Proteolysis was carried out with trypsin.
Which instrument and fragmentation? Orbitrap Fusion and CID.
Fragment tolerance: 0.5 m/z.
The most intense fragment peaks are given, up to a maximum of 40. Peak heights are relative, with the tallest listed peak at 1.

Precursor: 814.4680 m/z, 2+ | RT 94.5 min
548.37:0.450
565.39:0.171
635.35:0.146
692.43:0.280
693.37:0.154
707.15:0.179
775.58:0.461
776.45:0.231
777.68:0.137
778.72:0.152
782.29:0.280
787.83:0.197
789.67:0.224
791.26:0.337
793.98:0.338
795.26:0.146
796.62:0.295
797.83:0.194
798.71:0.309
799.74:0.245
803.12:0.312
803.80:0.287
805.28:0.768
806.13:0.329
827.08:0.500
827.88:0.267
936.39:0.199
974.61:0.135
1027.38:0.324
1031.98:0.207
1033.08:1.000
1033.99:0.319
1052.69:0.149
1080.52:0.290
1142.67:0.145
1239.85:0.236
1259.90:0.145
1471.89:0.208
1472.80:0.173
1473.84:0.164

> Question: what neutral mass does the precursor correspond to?
1626.921 Da, from (m/z − 1.00728) × 2.

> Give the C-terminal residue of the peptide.
Lysine, i.e. K.

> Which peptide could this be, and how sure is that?
1) [TMTpro]-ATASGIMGSPK[TMTpro] - near certain

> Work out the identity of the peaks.
548.37 y2 or b3
635.35 b4 or y3
692.43 y4 or b5
805.28 parent-18^2
936.39 b7 or y6
1080.52 y8 or b9

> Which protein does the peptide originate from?
Protein MCM10 homolog (MCM10, Q7L590), residues 540 to 550.

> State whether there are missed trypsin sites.
No.